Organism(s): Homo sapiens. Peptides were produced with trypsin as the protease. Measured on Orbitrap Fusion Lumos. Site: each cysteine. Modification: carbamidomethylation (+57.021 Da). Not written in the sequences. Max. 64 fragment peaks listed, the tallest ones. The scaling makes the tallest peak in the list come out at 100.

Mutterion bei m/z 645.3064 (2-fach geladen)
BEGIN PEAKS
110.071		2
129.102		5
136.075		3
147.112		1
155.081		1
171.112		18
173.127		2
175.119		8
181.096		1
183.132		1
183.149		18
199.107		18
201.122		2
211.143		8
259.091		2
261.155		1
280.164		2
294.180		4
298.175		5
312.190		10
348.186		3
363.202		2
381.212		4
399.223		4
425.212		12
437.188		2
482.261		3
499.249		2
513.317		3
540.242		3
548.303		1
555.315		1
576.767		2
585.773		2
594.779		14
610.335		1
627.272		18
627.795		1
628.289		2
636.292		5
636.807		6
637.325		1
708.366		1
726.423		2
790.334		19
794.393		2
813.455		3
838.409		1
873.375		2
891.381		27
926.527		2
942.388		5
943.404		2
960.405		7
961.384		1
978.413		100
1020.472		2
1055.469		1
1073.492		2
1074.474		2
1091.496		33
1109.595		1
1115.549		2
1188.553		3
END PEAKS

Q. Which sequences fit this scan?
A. TPISTYSDSYR
Match probability: 99%

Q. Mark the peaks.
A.
136.075 → Y immonium
171.112 → a2+
173.127 → internal IS-CO
175.119 → y1+
181.096 → b2-H2O+
183.149 → internal PI-CO
199.107 → b2+
201.122 → internal IS
211.143 → internal PI
280.164 → internal PIS-H2O
294.180 → b3-H2O+
298.175 → internal PIS
312.190 → b3+
381.212 → b4-H2O+
399.223 → b4+
425.212 → y3+
437.188 → y7-H2O++
482.261 → b5-H2O+
540.242 → y4+
585.773 → y10-H2O++
594.779 → y10++
627.272 → y5+
636.292 → precursor-H2O++
790.334 → y6+
873.375 → y7-H2O+
891.381 → y7+
960.405 → y8-H2O+
961.384 → y8-NH3+
978.413 → y8+
1073.492 → y9-H2O+
1074.474 → y9-NH3+
1091.496 → y9+
1188.553 → y10+